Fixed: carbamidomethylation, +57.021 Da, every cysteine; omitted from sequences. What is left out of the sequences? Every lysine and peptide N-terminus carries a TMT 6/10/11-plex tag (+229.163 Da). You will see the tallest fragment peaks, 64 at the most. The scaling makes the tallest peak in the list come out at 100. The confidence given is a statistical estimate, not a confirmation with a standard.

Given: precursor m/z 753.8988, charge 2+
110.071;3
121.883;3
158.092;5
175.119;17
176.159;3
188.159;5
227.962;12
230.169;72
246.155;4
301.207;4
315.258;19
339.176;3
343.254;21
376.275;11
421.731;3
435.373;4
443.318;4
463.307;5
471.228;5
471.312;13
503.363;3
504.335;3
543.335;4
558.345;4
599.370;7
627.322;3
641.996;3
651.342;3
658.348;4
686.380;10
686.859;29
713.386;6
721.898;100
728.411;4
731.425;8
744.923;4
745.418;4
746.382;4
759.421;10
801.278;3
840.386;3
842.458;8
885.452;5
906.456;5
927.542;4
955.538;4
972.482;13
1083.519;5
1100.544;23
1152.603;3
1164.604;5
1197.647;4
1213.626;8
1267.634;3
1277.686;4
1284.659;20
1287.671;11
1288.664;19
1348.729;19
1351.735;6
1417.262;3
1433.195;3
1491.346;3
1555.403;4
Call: IQSSNM[+15.9949]LNQAR
Reliability: secure
Alternative assignments: none
PTMs: oxidation on M6
Monoisotopic mass: 1505.7823 Da
Mass error: +0.5 ppm
Explained intensity: 56%
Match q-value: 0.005
Protein: V-type proton ATPase subunit E (Vha26, P54611)
Species: Drosophila melanogaster
Observed mass: 1505.783 Da
Stretches of unproven order: S4-N5, L7-Q9
Interpreted peaks: 158.092 = y1-NH3 | 175.119 = y1 | 230.169 = intact tag | 246.155 = y2 | 315.258 = a1 | 343.254 = b1 | 443.318 = a2 | 471.228 = y4-NH3 | 471.312 = b2 | 558.345 = b3 | 721.898 = precursor-CH4SO++ | 731.425 = a5 | 759.421 = b5 | 842.458 = b6-CH4SO | 885.452 = y8-CH4SO | 906.456 = b6 | 955.538 = b7-CH4SO | 972.482 = y9-CH4SO | 1100.544 = y10-CH4SO | 1197.647 = b9-CH4SO

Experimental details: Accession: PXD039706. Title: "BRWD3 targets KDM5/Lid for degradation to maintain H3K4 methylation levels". The analysed material came from Drosophila melanogaster. Sample conditions: material: embryos; time: 18-24 h after egg laying; extract: anti-HA immunoprecipitation; mixed conditions: BRWD3-HA IP and Oregon-R control IP, 3 replicates each. The protease used was trypsin. Fragment spectra were generated by HCD and measured on Orbitrap Fusion.